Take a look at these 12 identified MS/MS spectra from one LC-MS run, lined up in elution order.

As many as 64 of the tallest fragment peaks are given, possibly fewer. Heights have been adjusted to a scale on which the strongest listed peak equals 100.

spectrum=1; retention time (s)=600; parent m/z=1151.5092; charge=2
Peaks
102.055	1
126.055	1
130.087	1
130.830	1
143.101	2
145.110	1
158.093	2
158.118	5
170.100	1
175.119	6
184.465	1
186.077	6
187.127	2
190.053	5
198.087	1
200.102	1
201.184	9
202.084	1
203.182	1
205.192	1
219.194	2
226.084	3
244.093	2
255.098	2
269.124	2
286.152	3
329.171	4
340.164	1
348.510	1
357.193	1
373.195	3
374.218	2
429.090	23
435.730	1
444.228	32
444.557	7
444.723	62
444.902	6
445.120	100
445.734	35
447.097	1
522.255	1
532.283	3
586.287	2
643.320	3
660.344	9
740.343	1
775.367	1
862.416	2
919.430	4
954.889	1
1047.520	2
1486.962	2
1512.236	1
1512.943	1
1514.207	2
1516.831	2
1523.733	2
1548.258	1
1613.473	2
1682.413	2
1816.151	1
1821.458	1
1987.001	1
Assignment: [Acetyl]-M[Oxidation]ENSDSNDK[iTRAQ8plex]GSDQSAAQR
Conf.: 90%
Also possible: nothing close
Fragment ions: y6 at 660.344 | y1 at 175.119 | b1 at 190.053 | y9 at 919.430 | y5 at 532.283 | y6-NH3 at 643.320 | y2-NH3 at 286.152 | y3 at 374.218 | b2-CH4SO at 255.098 | y1-NH3 at 158.093 | y8 at 862.416 | y3-NH3 at 357.193 | imm E at 102.055 | y7 at 775.367

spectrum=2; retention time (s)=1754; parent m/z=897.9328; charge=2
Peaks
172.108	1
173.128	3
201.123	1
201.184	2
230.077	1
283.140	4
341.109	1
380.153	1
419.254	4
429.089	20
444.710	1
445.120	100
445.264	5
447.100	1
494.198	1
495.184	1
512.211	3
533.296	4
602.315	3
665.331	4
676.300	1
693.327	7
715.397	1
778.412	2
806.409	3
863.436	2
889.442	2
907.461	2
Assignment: [iTRAQ8plex]-NNC[Carbamidomethyl]ITPGQGGDASLS
Conf.: 90%
Also possible: nothing close
Fragment ions: b3 at 693.327 | b2 at 533.296 | b1 at 419.254 | a3 at 665.331 | b4 at 806.409 | b5 at 907.461 | a4 at 778.412 | b3-NH3 at 676.300 | y2-H2O at 201.123

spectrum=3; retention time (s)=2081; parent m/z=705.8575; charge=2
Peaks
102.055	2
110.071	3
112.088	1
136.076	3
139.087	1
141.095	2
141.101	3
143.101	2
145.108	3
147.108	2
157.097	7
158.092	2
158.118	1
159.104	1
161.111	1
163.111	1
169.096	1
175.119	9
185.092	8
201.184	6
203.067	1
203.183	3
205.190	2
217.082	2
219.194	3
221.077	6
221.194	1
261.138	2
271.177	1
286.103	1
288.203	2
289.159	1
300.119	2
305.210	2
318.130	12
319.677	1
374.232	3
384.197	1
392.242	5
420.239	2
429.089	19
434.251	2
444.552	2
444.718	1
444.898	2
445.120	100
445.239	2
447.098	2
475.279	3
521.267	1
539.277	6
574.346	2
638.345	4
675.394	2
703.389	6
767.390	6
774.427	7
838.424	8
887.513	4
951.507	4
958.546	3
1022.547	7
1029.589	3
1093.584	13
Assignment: [iTRAQ8plex]-SM[Oxidation]VEALAAPSD
Conf.: 99%
Also possible: nothing close
Fragment ions: b8 at 1093.584 | y3 at 318.130 | b5 at 838.424 | b7 at 1022.547 | b5-CH4SO at 774.427 | b2 at 539.277 | b4-CH4SO at 703.389 | y2 at 221.077 | b4 at 767.390 | b1 at 392.242 | b3 at 638.345 | b6-CH4SO at 887.513 | b6 at 951.507 | b8-CH4SO at 1029.589 | b7-CH4SO at 958.546 | b2-CH4SO at 475.279 | y3-H2O at 300.119 | b3-CH4SO at 574.346 | imm E at 102.055 | cleaved tag at 305.210 | y2-H2O at 203.067 | b2-H2O at 521.267

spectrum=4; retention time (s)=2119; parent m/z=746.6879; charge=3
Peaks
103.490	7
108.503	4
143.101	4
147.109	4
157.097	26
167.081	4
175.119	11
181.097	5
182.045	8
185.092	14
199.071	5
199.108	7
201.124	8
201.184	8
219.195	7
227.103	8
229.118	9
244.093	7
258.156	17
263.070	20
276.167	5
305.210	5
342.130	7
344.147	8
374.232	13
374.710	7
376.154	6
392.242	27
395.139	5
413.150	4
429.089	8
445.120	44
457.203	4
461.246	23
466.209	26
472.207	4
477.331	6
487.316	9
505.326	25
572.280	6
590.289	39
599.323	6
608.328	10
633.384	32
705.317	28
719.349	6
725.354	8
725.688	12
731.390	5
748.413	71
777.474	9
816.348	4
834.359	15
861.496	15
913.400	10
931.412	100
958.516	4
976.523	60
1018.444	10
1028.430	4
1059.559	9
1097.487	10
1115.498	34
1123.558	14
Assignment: [iTRAQ8plex]-SLQDLDM[Oxidation]PSPEDEGQTR
Conf.: 99%
Also possible: nothing close
Fragment ions: y8 at 931.412 | b4 at 748.413 | b6 at 976.523 | y5 at 590.289 | y10 at 1115.498 | b3 at 633.384 | y6 at 705.317 | b1 at 392.242 | y8++ at 466.209 | internal-PS-CO at 157.097 | b2 at 505.326 | y4 at 461.246 | internal-DM[Oxidation] at 263.070 | y2-H2O at 258.156 | b5 at 861.496 | y7 at 834.359 | b7 at 1123.558 | internal-PS at 185.092 | prec-CH4SO+++ isotope at 725.688 | y1 at 175.119 | y9 at 1018.444 | y8-H2O at 913.400 | y10-H2O at 1097.487 | internal-DL at 229.118 | b2-H2O at 487.316 | b7-CH4SO at 1059.559 | prec-CH4SO+++ at 725.354 | internal-DLD at 344.147 | internal-DL-CO at 201.124 | internal-PE at 227.103 | internal-PE-CO at 199.108 | internal-QD at 244.093 | internal-PED at 342.130 | a2 at 477.331 | internal-LDM[Oxidation] at 376.154 | y5-H2O at 572.280 | y2 at 276.167 | cleaved tag at 305.210 | b4-NH3 at 731.390 | internal-PS-H2O at 167.081 | internal-QDLD at 472.207 | y8-H2O++ at 457.203 | y7-H2O at 816.348 | b6-H2O at 958.516

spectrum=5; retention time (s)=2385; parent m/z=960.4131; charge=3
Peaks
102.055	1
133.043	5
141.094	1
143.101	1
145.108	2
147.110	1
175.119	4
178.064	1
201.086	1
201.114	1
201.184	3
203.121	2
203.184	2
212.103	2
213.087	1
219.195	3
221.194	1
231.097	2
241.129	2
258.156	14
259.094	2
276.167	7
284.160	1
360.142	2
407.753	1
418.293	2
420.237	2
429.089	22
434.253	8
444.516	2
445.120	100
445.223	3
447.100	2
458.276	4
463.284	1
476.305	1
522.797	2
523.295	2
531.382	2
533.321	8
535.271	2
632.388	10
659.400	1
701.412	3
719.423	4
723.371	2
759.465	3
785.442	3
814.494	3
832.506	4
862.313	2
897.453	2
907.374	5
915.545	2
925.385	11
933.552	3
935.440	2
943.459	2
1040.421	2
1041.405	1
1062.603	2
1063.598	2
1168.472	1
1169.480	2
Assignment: [iTRAQ8plex]-EVVSLTEEC[Carbamidomethyl]C[Carbamidomethyl]AEGADPNC[Carbamidomethyl]YDTR
Conf.: 90%
Also possible: nothing close
Fragment ions: y2-H2O at 258.156 | y7 at 925.385 | b3 at 632.388 | b2 at 533.321 | b1 at 434.253 | y2 at 276.167 | imm C(cam) at 133.043 | y7-H2O at 907.374 | y1 at 175.119 | b4 at 719.423 | b5 at 832.506 | b4-H2O at 701.412 | b6 at 933.552 | b5-H2O at 814.494 | b7 isotope at 1063.598 | b7 at 1062.603 | y8 at 1040.421 | b6-H2O at 915.545 | internal-TEE at 360.142 | y10 isotope at 1169.480 | imm E at 102.055 | y10 at 1168.472

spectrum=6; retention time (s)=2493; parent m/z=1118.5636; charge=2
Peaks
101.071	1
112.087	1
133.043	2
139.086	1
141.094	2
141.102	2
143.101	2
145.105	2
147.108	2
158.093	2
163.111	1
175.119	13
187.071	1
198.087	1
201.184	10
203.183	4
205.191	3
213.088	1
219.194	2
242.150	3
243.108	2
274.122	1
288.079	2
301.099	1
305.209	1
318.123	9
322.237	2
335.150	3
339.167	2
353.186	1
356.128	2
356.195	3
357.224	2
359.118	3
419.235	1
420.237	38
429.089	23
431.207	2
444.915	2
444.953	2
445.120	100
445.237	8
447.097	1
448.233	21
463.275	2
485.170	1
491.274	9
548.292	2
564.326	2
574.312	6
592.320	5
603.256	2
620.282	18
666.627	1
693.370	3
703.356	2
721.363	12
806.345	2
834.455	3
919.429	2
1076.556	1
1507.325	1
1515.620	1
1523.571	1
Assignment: [iTRAQ8plex]-DATEIQNIQIADGDIC[Carbamidomethyl]R
Conf.: 99%
Also possible: nothing close
Fragment ions: b1 at 420.237 | y3 at 448.233 | y5 at 620.282 | y1 at 175.119 | b4 at 721.363 | y2-NH3 at 318.123 | b2 at 491.274 | b3-H2O at 574.312 | b3 at 592.320 | b5 at 834.455 | y2 at 335.150 | internal-IQ at 242.150 | internal-ADGD at 359.118 | a4 at 693.370 | internal-IQN at 356.195 | b4-H2O at 703.356 | y3-NH3 at 431.207 | a2 at 463.275 | imm C(cam) at 133.043 | y1-NH3 at 158.093 | internal-QN at 243.108 | internal-DGD at 288.079 | a3 at 564.326 | y5-NH3 at 603.256 | y7 at 806.345 | y8 at 919.429 | internal-IC[Carbamidomethyl] at 274.122 | b7 at 1076.556 | imm Q at 101.071 | imm R-NH3 at 112.087 | cleaved tag at 305.209 | internal-AD at 187.071

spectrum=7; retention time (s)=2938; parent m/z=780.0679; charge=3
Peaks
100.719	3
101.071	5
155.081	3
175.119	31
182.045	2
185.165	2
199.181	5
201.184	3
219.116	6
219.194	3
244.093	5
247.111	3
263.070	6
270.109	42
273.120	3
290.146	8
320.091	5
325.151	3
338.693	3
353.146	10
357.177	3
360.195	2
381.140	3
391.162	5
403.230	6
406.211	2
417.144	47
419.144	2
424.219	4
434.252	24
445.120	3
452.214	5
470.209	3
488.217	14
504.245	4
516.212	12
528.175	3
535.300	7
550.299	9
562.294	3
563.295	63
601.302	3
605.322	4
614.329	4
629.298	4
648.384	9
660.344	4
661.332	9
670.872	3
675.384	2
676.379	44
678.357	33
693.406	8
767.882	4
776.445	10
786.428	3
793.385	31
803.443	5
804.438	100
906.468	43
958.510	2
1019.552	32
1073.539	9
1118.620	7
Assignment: [iTRAQ8plex]-EEIQPGDM[Oxidation]VIIDQFIDR
Conf.: 99%
Also possible: nothing close
Fragment ions: b4 at 804.438 | b2 at 563.295 | internal-PGDM[Oxidation] at 417.144 | b3 at 676.379 | y7 at 906.468 | internal-PGD at 270.109 | y5 at 678.357 | y8 at 1019.552 | y6 at 793.385 | y1 at 175.119 | b1 at 434.252 | internal-PGDM[Oxidation]V at 516.212 | a4 at 776.445 | y4 at 550.299 | y5-NH3 at 661.332 | a3 at 648.384 | b7 at 1073.539 | y2 at 290.146 | a2 at 535.300 | y9 at 1118.620 | y3 at 403.230 | internal-M[Oxidation]V-CO at 219.116 | internal-DM[Oxidation] at 263.070 | imm Q at 101.071 | internal-GDM[Oxidation] at 320.091 | internal-DQF at 391.162 | internal-DQ at 244.093 | y5-H2O at 660.344 | y13++ at 767.882 | internal-PGDM[Oxidation]VI at 629.298 | internal-IDQF at 504.245 | b4-H2O at 786.428 | internal-IDQ at 357.177 | y2-NH3 at 273.120 | internal-PG at 155.081 | internal-M[Oxidation]V at 247.111 | b6 at 958.510 | internal-M[Oxidation]VI at 360.195

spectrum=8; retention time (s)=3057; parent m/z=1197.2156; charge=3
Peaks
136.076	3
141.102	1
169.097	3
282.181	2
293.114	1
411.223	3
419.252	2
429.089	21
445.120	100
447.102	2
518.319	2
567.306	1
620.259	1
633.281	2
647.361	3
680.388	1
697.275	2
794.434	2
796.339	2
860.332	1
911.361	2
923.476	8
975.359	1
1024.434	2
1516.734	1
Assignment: [iTRAQ8plex]-NVEFEPTYEEFPALESDSLLDYSC[Carbamidomethyl]M[Oxidation]QR
Conf.: 90%
Also possible: nothing close
Fragment ions: b5 at 923.476 | imm Y at 136.076 | b3 at 647.361 | b4 at 794.434 | y6-CH4SO at 796.339 | b2 at 518.319 | y7-CH4SO at 911.361 | b1 at 419.252 | y5-CH4SO at 633.281 | y8-CH4SO at 1024.434 | y5 at 697.275 | y6 at 860.332 | y7 at 975.359

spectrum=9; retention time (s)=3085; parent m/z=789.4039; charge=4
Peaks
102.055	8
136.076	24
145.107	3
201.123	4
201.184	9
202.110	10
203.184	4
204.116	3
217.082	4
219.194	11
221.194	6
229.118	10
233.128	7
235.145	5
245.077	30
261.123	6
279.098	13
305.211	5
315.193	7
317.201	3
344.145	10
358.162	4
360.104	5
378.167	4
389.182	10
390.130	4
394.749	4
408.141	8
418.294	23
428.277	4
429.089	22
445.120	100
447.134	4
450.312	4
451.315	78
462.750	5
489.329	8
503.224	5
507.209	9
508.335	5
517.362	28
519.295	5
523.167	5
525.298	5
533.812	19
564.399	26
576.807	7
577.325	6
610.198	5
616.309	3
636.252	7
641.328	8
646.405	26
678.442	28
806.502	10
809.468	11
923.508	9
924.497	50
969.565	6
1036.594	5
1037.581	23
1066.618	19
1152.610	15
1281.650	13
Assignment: [iTRAQ8plex]-LVEYDIDEVVYDEDSPYQNIK[iTRAQ8plex]
Conf.: 99%
Also possible: nothing close
Fragment ions: y1 at 451.315 | b5 at 924.497 | internal-DE at 245.077 | y3 at 678.442 | b2 at 517.362 | y2 at 564.399 | b3 at 646.405 | imm Y at 136.076 | b6 at 1037.581 | b1 at 418.294 | y6 at 1066.618 | y6++ at 533.812 | b7 at 1152.610 | b8 at 1281.650 | internal-YD at 279.098 | b4 at 809.468 | y4 at 806.502 | internal-DID at 344.145 | internal-PYQ at 389.182 | internal-VE at 229.118 | internal-VEYD at 507.209 | imm E at 102.055 | internal-EYD at 408.141 | internal-PY-CO at 233.128 | internal-PY at 261.123 | y7++ at 577.325 | y5 at 969.565 | internal-PYQN at 503.224 | y6-NH3++ at 525.298 | cleaved tag at 305.211 | internal-YDED at 523.167 | internal-DED at 360.104 | internal-IDE at 358.162 | internal-VE-CO at 201.123 | internal-DE-CO at 217.082 | internal-EYD-H2O at 390.130 | internal-VYD at 378.167 | internal-DEDS at 447.134 | internal-PYQNI at 616.309

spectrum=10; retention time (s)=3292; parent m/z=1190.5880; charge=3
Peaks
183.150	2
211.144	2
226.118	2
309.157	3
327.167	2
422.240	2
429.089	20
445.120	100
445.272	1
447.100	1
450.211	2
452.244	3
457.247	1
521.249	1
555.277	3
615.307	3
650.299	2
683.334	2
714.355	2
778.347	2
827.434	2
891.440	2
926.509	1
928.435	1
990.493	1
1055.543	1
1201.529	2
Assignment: [iTRAQ8plex]-M[Oxidation]YPTDDSAPLPAGTLDQPLFEVIQEAM[Oxidation]QR
Conf.: 90%
Also possible: nothing close
Fragment ions: b2 at 615.307 | b1 at 452.244 | b8 at 1201.529 | y6 at 778.347 | y5 at 650.299 | y7-CH4SO at 827.434 | y7 at 891.440 | y6-CH4SO at 714.355 | y3 at 450.211 | y4 at 521.249 | y4-CH4SO at 457.247 | b5 at 928.435 | y8 at 990.493 | y9-CH4SO at 1055.543 | y8-CH4SO at 926.509

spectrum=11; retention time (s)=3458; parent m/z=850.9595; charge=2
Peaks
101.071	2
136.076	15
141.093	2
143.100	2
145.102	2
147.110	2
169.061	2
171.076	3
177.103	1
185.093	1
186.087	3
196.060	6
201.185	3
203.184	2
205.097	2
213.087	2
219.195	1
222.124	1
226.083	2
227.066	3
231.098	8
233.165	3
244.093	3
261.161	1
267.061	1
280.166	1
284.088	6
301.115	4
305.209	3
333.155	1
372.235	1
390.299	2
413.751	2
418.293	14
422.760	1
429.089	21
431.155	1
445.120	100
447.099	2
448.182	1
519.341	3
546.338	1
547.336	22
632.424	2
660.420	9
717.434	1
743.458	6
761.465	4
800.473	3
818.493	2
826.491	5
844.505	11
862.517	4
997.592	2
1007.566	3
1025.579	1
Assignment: [iTRAQ8plex]-LELTTYLFGQDP
Conf.: 99%
Also possible: nothing close
Fragment ions: b2 at 547.336 | imm Y at 136.076 | b1 at 418.293 | b5-H2O at 844.505 | b3 at 660.420 | y2 at 231.098 | b4-H2O at 743.458 | b5 at 862.517 | internal-GQD at 301.115 | b4 at 761.465 | a2 at 519.341 | cleaved tag at 305.209 | b6-H2O at 1007.566 | y2-H2O at 213.087 | a3 at 632.424 | imm Q at 101.071 | a1 at 390.299 | a6 at 997.592 | b6 at 1025.579 | internal-FGQ at 333.155 | internal-FGQD at 448.182

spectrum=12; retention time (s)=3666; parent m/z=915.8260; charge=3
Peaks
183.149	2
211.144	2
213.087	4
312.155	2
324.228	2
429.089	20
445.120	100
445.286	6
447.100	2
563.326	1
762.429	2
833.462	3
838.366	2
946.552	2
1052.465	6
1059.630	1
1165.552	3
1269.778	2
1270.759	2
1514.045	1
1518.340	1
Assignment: [iTRAQ8plex]-SSDEDVDIPDVPLLLAQAFIQR
Conf.: 90%
Also possible: nothing close
Fragment ions: b7 at 1052.465 | b8 at 1165.552 | y7 at 833.462 | y8 at 946.552 | b5 at 838.366 | y6 at 762.429 | y11 at 1269.778 | y4 at 563.326 | y9 at 1059.630

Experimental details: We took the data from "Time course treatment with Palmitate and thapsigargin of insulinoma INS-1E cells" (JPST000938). Species of origin: Rattus rattus. Conditions of this sample: material: INS-1E insulinoma cells; strain: INS-1E. Proteins were cut into peptides with trypsin. Spectra from LTQ Orbitrap Velos, fragmentation method HCD.